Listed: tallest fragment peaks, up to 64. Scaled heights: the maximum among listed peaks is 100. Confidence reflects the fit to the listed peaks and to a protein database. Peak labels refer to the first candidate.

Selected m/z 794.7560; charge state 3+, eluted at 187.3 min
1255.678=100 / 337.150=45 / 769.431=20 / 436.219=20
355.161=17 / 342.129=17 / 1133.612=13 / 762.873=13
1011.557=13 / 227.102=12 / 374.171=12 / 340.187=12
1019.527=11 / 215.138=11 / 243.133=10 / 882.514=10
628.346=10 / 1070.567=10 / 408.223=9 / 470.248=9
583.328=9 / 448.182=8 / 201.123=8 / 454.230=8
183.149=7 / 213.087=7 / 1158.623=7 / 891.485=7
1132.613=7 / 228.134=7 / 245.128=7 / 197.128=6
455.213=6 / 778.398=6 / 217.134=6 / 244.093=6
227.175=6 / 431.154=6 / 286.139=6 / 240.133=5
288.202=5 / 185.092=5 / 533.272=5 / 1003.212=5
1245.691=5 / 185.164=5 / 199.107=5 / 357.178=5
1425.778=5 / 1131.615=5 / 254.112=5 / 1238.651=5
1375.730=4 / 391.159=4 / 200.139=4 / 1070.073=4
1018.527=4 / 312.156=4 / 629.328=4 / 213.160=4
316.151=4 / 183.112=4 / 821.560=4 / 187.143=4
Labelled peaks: 470.248 is y4, 583.328 is y5 +I, 769.431 is y7 +SV, 882.514 is y8 +I, 1011.557 is y9 +E, 1158.623 is y10 +F, 1255.678 is y11 +P, 628.346 is y11(2+), 1425.778 is y13 +GI, 254.112 is b3 +(pyro)-EAA, 355.161 is b4 +T, 454.230 is b5 +V, 1238.651 is y11-NH3, 337.150 is b4-H2O, 436.219 is b5-H2O, 183.112 is TV-H2O internal, 185.164 is VL-CO internal, 200.139 is LN-CO internal, 201.123 is TV internal, 213.160 is VL internal, 215.138 is EI-CO internal, 217.134 is PF-CO internal, 228.134 is LN internal, 243.133 is EI internal, 244.093 is NE internal, 245.128 is PF internal, 357.178 is LNE internal, 374.171 is PFE internal, 391.159 is NEF internal, 448.182 is NEFG internal
Peptide call: (pyro)-EAATVLNEFGIPFEISVISAHR
Assignment confidence: 0.75
Alternative assignments: none in contention
Precursor neutral mass: 2381.246 Da

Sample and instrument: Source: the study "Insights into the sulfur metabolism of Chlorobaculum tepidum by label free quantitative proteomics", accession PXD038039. The material is from Chlorobaculum tepidum TLS. Sample conditions: material: whole cell lysate; time: 20 hours post incubation. Protease for the digest: trypsin. Tandem mass spectra were obtained by HCD.